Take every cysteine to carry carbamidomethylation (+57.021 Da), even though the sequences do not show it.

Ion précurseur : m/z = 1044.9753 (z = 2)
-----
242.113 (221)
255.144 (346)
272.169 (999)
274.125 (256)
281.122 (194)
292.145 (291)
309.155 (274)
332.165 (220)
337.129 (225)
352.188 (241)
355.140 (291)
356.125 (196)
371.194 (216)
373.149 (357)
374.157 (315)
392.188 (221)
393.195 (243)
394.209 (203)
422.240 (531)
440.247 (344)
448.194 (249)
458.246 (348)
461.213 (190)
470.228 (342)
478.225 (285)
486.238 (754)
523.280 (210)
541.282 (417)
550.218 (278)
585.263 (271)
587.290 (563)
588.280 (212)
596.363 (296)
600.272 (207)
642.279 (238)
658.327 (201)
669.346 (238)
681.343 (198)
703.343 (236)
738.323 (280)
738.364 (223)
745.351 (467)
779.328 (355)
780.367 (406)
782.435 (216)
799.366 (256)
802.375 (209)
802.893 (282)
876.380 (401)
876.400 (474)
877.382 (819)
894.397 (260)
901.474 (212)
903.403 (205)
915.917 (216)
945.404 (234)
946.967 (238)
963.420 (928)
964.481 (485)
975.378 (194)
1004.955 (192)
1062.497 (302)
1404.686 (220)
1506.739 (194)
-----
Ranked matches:
1) M[Oxidation]PQLTASAIVSPHGDES[Phospho]PR, probability 99%
Mods: oxidation on M1 and phosphorylation on S17
Molecular formula: C84H138N25O33PS
Theoretical neutral mass: 2087.9347 Da
Explained intensity: 46%
Protein: TAF6-like RNA polymerase II p300/CBP-associated factor-associated factor 65 kDa subunit 6L (TAF6L, Q9Y6J9)
Neutral mass: 2087.936 Da
Stretches of unproven order: M1-Q3, A8-S17, P18-R19
Annotation: 255.144 y2-NH3 | 272.169 y2 | 309.155 b3-CH4SO | 355.140 b3-H2O | 356.125 b3-NH3 | 373.149 b3 | 422.240 b4-CH4SO | 440.247 internal PQLT | 458.246 a4 | 470.228 y4-H3PO4 | 486.238 b4 | 585.263 y5-H3PO4 | 587.290 b5 | 642.279 y6-H3PO4 | 658.327 b6 | 745.351 b7 | 779.328 y7-H3PO4 | 799.366 b8-NH3 | 802.375 y15 2+ | 876.400 y8-H3PO4 | 963.420 y9-H3PO4 | 1062.497 y10-H3PO4 | 1404.686 y14-H3PO4

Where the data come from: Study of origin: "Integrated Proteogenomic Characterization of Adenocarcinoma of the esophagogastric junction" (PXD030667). The origin of the sample is Homo sapiens. Proteolysis was carried out with trypsin. The measurements were made on autoflex.